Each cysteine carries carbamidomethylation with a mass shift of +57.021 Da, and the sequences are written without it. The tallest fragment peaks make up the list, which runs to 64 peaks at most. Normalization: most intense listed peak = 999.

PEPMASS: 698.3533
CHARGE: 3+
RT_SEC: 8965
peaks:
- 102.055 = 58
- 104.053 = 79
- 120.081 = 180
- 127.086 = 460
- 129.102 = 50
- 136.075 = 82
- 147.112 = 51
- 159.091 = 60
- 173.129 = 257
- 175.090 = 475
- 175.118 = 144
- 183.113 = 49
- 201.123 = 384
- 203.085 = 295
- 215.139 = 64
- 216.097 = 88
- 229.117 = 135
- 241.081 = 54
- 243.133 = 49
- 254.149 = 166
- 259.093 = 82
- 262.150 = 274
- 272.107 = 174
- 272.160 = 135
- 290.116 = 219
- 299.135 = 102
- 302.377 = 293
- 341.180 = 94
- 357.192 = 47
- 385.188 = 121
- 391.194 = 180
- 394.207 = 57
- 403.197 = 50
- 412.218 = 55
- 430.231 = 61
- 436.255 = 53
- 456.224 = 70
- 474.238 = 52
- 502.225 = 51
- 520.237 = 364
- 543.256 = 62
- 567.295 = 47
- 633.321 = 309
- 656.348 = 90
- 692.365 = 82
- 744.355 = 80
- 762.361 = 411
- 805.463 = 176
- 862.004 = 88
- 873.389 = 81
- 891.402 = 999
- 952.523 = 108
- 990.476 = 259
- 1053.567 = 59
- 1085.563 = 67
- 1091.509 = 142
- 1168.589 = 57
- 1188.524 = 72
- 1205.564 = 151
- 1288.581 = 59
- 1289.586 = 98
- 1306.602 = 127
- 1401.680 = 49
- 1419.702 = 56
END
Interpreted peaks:
175.118  y_1
262.150  y_2
391.194  y_3
520.237  y_4
633.321  y_5
762.361  y_6
891.402  y_7
990.476  y_8
1091.509  y_9
1205.564  y_10
1306.602  y_11
1419.702  y_12
203.085  b_2
290.116  b_3
403.197  b_4
474.238  b_5
502.225  y_4-H2O
744.355  y_6-H2O
873.389  y_7-H2O
1188.524  y_10-NH3
1288.581  y_11-H2O
1289.586  y_11-NH3
1401.680  y_12-H2O
272.107  b_3-H2O
385.188  b_4-H2O
456.224  b_5-H2O
543.256  b_6-H2O
656.348  b_7-H2O
1085.563  b_11-H2O
175.090  a_2
173.129  internal SI-CO
183.113  internal SI-H2O
201.123  internal SI
215.139  internal LT
216.097  internal TN
229.117  internal VE
241.081  internal EE-H2O
243.133  internal EL
254.149  internal SIA-H2O
259.093  internal EE
272.160  internal SIA
430.231  internal LTNT
102.055  imm(E)
104.053  imm(M)
Candidate sequences:
  AMSIASILTNTVEELEESR (secure)
Modified residues: none
Elemental formula: C87H149N23O34S
Calculated mass: 2092.0358 Da
Precursor mass error: +1.1 ppm
Intensity explained: 77%
Measured neutral mass: 2092.038 Da

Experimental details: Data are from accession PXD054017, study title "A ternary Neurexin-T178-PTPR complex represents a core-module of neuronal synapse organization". Organisms in this study: Mus musculus and Rattus norvegicus. Sample details: material: brain membrane fraction; treatment: none (input membranes); method: Q Exactive HF-X, HCD top25. Enzymatic digestion was performed using trypsin. MS2 fragmentation method: HCD.